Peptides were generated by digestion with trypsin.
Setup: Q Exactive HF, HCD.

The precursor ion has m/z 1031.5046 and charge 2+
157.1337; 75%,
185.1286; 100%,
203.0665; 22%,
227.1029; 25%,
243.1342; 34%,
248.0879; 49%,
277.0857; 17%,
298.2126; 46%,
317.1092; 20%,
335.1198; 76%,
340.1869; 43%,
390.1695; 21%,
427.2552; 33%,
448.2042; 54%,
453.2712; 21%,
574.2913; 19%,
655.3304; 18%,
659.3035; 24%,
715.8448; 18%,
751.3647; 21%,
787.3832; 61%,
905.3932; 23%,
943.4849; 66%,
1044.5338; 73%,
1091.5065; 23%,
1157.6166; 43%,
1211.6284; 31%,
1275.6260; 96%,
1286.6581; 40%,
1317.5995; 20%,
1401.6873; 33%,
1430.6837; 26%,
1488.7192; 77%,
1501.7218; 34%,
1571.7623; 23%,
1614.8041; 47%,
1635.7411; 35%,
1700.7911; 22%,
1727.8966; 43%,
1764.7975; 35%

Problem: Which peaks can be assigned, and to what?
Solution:
| m/z | ion |
|---|---|
| 248.09 | y2 |
| 335.12 | y3 |
| 448.20 | y4 |
| 787.38 | y7 |
| 943.48 | y8 |
| 1044.53 | y9 |
| 1157.62 | y10 |
| 1286.66 | y11 |
| 1401.69 | y12 |
| 1488.72 | y13 |
| 1635.74 | y14 |
| 1764.80 | y15 |
| 185.13 | b2 |
| 298.21 | b3 |
| 427.26 | b4 |
| 574.29 | b5 |
| 905.39 | b8 |
| 1275.63 | b11 |
| 1501.72 | b13 |
| 751.36 | b13^2+ |
| 1614.80 | b14 |
| 1727.90 | b15 |
| 317.11 | y3-H2O |
| 1571.76 | y14-CH4SO |
| 1700.79 | y15-CH4SO |
| 1211.63 | b11-CH4SO |
| 157.13 | a2 |
| 203.07 | int(SD) |
| 227.10 | int(PE) |
| 243.13 | int(IE) |
| 277.09 | int(EM[Oxidation]) |
| 340.19 | int(PEI) |
| 390.17 | int(IEM[Oxidation]) |
| 453.27 | int(PEII) |
| 655.33 | int(PEIISD) |

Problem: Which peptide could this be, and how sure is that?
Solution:
#1 AIIEM[Oxidation]SDELTRPEIISDN - firm, 99%

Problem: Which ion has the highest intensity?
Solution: You are looking at b2 at m/z 185.1286, which corresponds to the first 2 residues (AI), charge 1+.